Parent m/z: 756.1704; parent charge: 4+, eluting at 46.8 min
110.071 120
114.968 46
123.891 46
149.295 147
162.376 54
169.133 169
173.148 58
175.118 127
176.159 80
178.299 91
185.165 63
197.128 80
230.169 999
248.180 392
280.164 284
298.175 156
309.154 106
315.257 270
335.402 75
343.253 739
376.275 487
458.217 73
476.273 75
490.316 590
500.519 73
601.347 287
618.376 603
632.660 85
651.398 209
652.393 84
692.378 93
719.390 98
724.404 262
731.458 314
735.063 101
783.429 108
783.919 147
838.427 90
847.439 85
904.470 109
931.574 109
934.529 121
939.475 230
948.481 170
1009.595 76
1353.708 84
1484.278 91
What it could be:
1) (tmt)-IPPNPSVHTHQQQNSPVTVIQNK(tmt) 99%
Error: -1.2 ppm
From protein: AT-rich interactive domain-containing protein 2 (Arid2, E9Q7E2)
Residues: 684-706
Neutral mass: 3020.652 Da
Residues the ladder does not order: P2-N4, P5-Q11, Q12-N14, S15-V17, T18-V19
What each peak is:
imm H	110.071
internal PV-CO	169.133
internal PV	197.128
cleaved tag	230.169
internal PVT-H2O	280.164
internal PVT	298.175
internal PPN	309.154
a1	315.257
b1	343.253
y1	376.275
y2	490.316
y3-NH3	601.347
y3	618.376
b4	651.398
b11++	719.390
y4	731.458
b14++	904.470
y6	931.574
b15-NH3++	939.475

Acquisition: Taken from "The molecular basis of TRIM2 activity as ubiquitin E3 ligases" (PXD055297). The study's record names Homo sapiens and Mus musculus. Recorded for this sample: method: TMT isobaric labelling, high pH reversed-phase fractionation, nanoLC-MS/MS DDA; fraction: fraction 3. Proteins were cut into peptides with trypsin. The experiment used HCD for fragmentation.